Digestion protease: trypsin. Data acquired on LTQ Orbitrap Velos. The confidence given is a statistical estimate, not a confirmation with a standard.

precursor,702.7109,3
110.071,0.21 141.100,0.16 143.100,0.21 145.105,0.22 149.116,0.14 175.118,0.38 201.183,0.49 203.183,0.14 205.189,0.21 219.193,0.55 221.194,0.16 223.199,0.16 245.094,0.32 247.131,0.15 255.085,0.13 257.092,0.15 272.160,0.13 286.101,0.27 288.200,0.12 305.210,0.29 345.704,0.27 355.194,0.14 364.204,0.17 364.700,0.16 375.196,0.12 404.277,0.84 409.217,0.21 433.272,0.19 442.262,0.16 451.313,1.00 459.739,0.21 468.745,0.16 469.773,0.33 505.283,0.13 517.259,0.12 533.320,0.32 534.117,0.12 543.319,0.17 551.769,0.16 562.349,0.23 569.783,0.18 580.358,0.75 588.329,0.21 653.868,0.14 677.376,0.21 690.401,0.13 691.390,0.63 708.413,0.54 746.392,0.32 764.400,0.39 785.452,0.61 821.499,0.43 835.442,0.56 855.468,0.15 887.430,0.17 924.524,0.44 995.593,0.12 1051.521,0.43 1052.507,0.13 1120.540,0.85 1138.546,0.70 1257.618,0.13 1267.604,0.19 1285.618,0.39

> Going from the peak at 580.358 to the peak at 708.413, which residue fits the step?
The step is 128.055; glutamine (Q) has residue mass 128.059 and matches it.

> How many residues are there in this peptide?
14 residues.

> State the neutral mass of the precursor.
Using (m/z − 1.00728) × 3, the mass is 2105.111 Da.

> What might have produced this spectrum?
#1 [iTRAQ8plex]-VEGSSATDSFLQEK[iTRAQ8plex] - 99%

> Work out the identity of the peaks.
- y1, 451.313
- b9-H2O, 1120.540
- b1, 404.277
- y2, 580.358
- b9, 1138.546
- y3-NH3, 691.390
- b6, 835.442
- y3, 708.413
- b8, 1051.521
- y4, 821.499
- b5, 764.400
- b10, 1285.618
- b2, 533.320
- b5-H2O, 746.392
- cleaved tag, 305.210
- y3-H2O++, 345.704
- a3, 562.349
- b4, 677.376
- b10-H2O, 1267.604
- y3-H2O, 690.401
- a10, 1257.618

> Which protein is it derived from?
Prolyl endopeptidase (PTTT1_LOCUS8870, A0A8J9S1I5), residues 501 to 514.

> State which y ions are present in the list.
y1, y2, y3 and y4.

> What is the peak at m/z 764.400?
That's b5 at m/z 764.400, in other words the first 5 residues (VEGSS), charge 1+.